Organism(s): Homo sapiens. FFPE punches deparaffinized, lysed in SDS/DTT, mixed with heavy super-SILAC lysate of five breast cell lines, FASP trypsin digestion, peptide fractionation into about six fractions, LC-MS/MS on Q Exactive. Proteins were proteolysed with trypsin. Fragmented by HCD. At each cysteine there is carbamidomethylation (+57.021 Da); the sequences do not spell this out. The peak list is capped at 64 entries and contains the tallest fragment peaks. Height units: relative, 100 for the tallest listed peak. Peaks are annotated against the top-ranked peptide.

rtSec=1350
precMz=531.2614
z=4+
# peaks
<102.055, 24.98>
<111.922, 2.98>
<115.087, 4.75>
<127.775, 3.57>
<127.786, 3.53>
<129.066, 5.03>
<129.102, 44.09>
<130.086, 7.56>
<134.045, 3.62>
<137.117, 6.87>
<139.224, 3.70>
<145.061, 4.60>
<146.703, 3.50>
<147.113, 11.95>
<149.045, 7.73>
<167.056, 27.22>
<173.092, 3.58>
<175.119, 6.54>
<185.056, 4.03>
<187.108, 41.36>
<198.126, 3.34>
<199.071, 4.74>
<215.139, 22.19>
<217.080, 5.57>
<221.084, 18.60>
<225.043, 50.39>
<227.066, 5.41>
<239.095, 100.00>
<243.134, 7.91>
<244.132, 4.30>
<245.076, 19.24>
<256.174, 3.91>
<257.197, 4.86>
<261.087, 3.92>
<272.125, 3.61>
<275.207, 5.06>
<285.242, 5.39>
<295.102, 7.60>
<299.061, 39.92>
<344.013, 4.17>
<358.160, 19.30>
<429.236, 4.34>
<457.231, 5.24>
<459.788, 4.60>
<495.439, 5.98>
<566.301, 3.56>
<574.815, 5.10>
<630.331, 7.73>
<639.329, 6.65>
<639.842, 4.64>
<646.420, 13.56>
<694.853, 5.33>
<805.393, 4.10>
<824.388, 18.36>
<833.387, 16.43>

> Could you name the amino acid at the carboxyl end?
Lysine, i.e. K.

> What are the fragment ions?
147.113: y1 +K | 275.207: y2 +K | 646.420: y5 +DKK | 459.788: y8++ +SGK | 574.815: y10++ +DD | 639.329: y11++ +E | 833.387: y15++ | 243.134: b2 +IE | 358.160: b3 +D | 457.231: b4 +V | 129.102: y1-H2O | 130.086: y1-NH3 | 257.197: y2-H2O | 566.301: y10-NH3++ | 630.331: y11-H2O++ | 694.853: y12-H2O++ | 824.388: y15-H2O++ | 215.139: a2 | 429.236: a4 | 272.125: int DVG | 102.055: immonium E

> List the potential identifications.
IEDVGSDEEDDSGKDKKKK, probability 99%

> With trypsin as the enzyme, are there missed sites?
Yes; the enzyme missed 4, after K14, K16, K17 and K18.

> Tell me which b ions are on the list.
b2, b3 and b4.

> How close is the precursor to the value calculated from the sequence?
Since the calculated m/z is 531.2591, the error works out to +4.3 ppm.